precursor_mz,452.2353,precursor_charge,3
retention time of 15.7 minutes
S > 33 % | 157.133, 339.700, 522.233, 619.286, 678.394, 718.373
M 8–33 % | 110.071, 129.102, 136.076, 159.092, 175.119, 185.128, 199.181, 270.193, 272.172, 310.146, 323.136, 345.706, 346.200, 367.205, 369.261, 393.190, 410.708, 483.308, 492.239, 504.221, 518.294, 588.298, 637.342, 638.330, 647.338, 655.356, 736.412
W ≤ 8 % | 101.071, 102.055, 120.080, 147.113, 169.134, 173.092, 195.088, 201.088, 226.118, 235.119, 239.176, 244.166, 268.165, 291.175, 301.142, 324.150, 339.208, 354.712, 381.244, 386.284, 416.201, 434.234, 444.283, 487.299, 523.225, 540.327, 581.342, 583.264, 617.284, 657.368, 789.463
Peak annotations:
y5: 619.286
y4: 522.233
b6: 637.342
y1: 175.119
y5²⁺: 310.146
b3: 369.261
b7: 736.412
y3: 393.190
y4-H2O: 504.221
b4: 483.308
b2: 270.193
immonium E: 102.055
y5-H2O²⁺: 301.142
b5: 540.327
Potential peptides:
* RIVNGD[Dehydrated]VPESMR | 85%
Molecular formula: C56H95N19O18S | Calculated mass: 1353.6823 Da | Mass error: +1.3 ppm | Share of listed intensity explained: 26% | Bonds covered: 9 of 11 | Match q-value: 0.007 | From protein: Chaperone protein ClpB (clpB, B2UQD4) | Location: 221-232 | Measured neutral mass: 1353.684 Da | Order not shown by the fragments: R1-I2, S10-M11

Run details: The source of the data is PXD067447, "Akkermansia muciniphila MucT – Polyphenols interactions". The sample is from Akkermansia muciniphila ATCC BAA-835. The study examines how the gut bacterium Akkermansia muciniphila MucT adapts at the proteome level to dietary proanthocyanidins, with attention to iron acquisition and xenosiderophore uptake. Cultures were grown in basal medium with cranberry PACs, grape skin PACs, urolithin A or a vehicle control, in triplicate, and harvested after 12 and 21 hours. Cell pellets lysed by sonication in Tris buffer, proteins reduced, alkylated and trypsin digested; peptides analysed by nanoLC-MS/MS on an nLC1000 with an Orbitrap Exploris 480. Sample details: strain: MucT (ATCC BAA-835); material: cells; medium: basal medium; treatment: vehicle control; time: 21 h. Digestion of the proteins employed trypsin. MS/MS on Orbitrap Exploris 480, fragmentation by HCD.